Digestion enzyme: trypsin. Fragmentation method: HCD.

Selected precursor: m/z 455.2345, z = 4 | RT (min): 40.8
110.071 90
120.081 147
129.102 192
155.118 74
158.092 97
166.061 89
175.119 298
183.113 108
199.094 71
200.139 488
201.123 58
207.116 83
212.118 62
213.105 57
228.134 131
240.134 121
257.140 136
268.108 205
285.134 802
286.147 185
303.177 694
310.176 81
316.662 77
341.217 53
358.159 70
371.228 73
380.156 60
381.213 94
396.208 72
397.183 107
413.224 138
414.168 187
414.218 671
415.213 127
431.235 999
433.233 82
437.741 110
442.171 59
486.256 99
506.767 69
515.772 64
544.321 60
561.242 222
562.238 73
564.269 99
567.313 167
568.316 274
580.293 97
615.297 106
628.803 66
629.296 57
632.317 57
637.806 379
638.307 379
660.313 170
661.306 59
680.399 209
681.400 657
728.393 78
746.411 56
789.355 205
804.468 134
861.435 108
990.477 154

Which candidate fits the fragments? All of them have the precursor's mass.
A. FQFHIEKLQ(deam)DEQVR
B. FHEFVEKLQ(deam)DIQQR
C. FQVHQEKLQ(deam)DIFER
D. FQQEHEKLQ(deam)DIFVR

FHEFVEKLQ(deam)DIQQR (B).

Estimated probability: 99%
Peak assignments: 175.119: y1 | 303.177: y2 | 431.235: y3 | 544.321: y4 | 285.134: b2 | 561.242: b4 | 660.313: b5 | 789.355: b6 | 515.772: b8^2+ | 580.293: b9^2+ | 637.806: b10^2+ | 158.092: y1-NH3 | 413.224: y3-H2O | 506.767: b8-H2O^2+ | 628.803: b10-H2O^2+ | 629.296: b10-NH3^2+ | 257.140: a2 | 632.317: a5 | 358.159: internal LQ(deam)D | 371.228: internal EKL | 486.256: internal KLQ(deam)D | 110.071: immonium H | 120.081: immonium F | 638.307: b10^2+ 13C